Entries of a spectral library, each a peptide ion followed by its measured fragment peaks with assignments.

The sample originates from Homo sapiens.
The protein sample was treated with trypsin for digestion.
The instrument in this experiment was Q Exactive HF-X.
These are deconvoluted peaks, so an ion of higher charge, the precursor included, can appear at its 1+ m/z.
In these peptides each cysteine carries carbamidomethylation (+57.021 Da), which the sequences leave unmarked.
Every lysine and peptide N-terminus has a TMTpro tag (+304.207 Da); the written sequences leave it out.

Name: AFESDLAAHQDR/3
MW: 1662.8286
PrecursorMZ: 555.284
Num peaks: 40
110.0717 53 H immonium
112.0874 5 R-NH3 immonium
120.0811 68 F immonium
155.0928 13
158.0926 8 y1-NH3
175.1191 100 y1
191.1181 44
209.1035 7 internal AH
219.1129 12
248.1144 5
249.0984 13
259.1807 9
266.1249 35 internal HQ
273.1220 6 y2-NH3
290.1460 13 y2
323.2249 28
363.1413 9
381.1519 13 internal HQD
383.1678 6
384.1516 6
398.1786 11
401.1783 10 y3-NH3
418.2048 20 y3
495.2314 12
507.2742 7
520.2268 12
521.2107 8
537.2532 9 y4-H2O
538.2373 29 y4-NH3
626.3011 38 y5
636.3170 21
653.3437 5
697.3383 43 y6
783.3860 10
810.4229 14 y7
854.4230 12 b5
868.4750 6
925.4495 5 y8
939.5124 5
1445.7311 5
Confidence in the match: very high